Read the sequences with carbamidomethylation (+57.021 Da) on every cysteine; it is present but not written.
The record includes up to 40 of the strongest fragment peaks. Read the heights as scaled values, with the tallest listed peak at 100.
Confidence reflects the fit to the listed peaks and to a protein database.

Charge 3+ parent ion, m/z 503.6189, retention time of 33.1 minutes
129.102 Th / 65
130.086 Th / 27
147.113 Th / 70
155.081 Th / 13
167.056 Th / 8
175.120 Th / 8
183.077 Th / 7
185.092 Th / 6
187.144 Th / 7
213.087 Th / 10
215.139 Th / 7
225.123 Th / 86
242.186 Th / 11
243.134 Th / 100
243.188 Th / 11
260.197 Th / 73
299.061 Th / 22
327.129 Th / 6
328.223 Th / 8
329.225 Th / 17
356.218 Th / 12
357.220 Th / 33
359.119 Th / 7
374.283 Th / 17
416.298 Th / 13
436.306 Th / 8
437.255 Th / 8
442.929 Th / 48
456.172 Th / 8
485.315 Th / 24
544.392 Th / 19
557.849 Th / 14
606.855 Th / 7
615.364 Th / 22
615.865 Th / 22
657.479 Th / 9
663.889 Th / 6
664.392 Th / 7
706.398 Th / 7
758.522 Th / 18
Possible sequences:
1) [-17.0265]-QAPDNEITIKKLR | very high, 99%
Modified residues: cyclisation to pyroglutamate on the N-terminus
Elemental formula: C66H113N19O21
Explained intensity: 25%
Backbone bonds with an ion: 9 of 12
Protein: Cell growth-regulating nucleolar protein (LYAR, Q9NX58)
Location: 321-333
Species: Homo sapiens
Precursor neutral mass: 1507.835 Da
Fragment assignments: 175.120: y(1), 416.298: y(3), 544.392: y(4), 657.479: y(5), 758.522: y(6), 436.306: y(7)++, 557.849: y(9)++, 615.364: y(10)++, 663.889: y(11)++, 442.929: y(11)+++, 183.077: b(2), 606.855: y(10)-NH3++, 155.081: a(2), 615.865: y(10)++ isotope, 664.392: y(11)++ isotope

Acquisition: Species sampled: Homo sapiens. Enzyme used for proteolysis: trypsin. Spectra were recorded on Orbitrap Exploris 240 using HCD fragmentation.